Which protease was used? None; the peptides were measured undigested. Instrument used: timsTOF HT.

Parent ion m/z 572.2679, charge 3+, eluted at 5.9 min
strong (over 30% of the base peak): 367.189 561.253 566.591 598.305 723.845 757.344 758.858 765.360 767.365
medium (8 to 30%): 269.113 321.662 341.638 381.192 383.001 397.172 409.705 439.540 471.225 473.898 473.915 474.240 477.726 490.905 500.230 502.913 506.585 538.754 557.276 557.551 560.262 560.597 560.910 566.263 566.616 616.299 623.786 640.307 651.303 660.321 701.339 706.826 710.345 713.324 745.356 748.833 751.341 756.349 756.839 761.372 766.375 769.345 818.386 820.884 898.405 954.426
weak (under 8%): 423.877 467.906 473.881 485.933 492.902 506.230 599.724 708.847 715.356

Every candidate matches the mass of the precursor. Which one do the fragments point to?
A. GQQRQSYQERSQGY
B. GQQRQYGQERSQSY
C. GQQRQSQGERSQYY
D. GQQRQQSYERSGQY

Result: B, GQQRQYGQERSQSY. Compare the matched b and y ions: 4 for A, 16 for B, 5 for C and 4 for D.

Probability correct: 0.99
Marked peaks: 765.360 -> y12²⁺; 767.365 -> b13²⁺; 723.845 -> b12²⁺; 566.591 -> precursor-NH3³⁺; 758.858 -> b13-NH3²⁺; 598.305 -> b5; 269.113 -> y2; 566.263 -> precursor-H2O³⁺; 701.339 -> y11²⁺; 616.299 -> b10²⁺; 761.372 -> b6; 769.345 -> y6; 640.307 -> y5; 756.839 -> y12-NH3²⁺; 409.705 -> b7²⁺; 756.349 -> y12-H2O²⁺; 477.726 -> y8²⁺; 381.192 -> b6²⁺; 818.386 -> b7; 954.426 -> y8; 751.341 -> y6-H2O; 820.884 -> y13-NH3²⁺; 651.303 -> b11-NH3²⁺; 397.172 -> y3